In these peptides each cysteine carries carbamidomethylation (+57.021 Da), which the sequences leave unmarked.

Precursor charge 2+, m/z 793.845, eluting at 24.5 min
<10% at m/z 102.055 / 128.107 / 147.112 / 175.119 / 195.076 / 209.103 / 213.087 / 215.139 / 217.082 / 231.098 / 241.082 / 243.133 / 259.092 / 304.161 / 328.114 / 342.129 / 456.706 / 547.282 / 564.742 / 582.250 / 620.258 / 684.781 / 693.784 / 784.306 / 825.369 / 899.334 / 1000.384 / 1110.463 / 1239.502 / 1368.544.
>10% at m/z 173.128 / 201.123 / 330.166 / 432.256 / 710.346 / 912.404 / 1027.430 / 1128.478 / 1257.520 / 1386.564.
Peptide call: SLEETDSDYDREK [very strong]
Molecular formula: C64H99N17O30
Monoisotopic mass: 1585.6744 Da
Share of listed intensity explained: 91%
Backbone bonds with an ion: 10 of 12
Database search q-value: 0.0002
Protein: Chaperonin GroEL 2 (groEL2, Q5N3T6)
Protein positions: 351-363
Organism: Synechococcus sp.
Precursor neutral mass: 1585.675 Da
Residues whose order the peaks leave open: S1-L2, R11-E12
Matched peaks:
102.055 → imm(E)
147.112 → y1
173.128 → a2
201.123 → b2
213.087 → int ET-H2O
215.139 → int LE-CO
217.082 → int TD
231.098 → int ET
241.082 → int EE-H2O
243.133 → int LE
259.092 → int EE
330.166 → b3
432.256 → y3
456.706 → y7^2
547.282 → y4
564.742 → y9^2
620.258 → y10-H2O^2
684.781 → y11-H2O^2
693.784 → y11^2
710.346 → y5
825.369 → y6
912.404 → y7
1027.430 → y8
1110.463 → y9-H2O
1128.478 → y9
1239.502 → y10-H2O
1257.520 → y10
1368.544 → y11-H2O
1386.564 → y11

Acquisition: Sample: Synechococcus elongatus PCC 7942 = FACHB-805. The study examines how thylakoid membranes and photosynthetic complexes are formed in the cyanobacterium Synechococcus elongatus PCC 7942. Thylakoid biogenesis was modulated by light: cultures were grown 14 days under growth light or high light, then the high-light culture was moved to low light for 5 days. Thylakoid membrane proteomes were compared across these stages by label-free quantification. Experimental condition: strain: PCC 7942; material: isolated thylakoid membranes; genotype: wild type; medium: BG11; treatment: growth light (40 µmol photons m-2 s-1); time: 14 days. Digestion of the proteins employed trypsin. Note that the instrument was Q Exactive.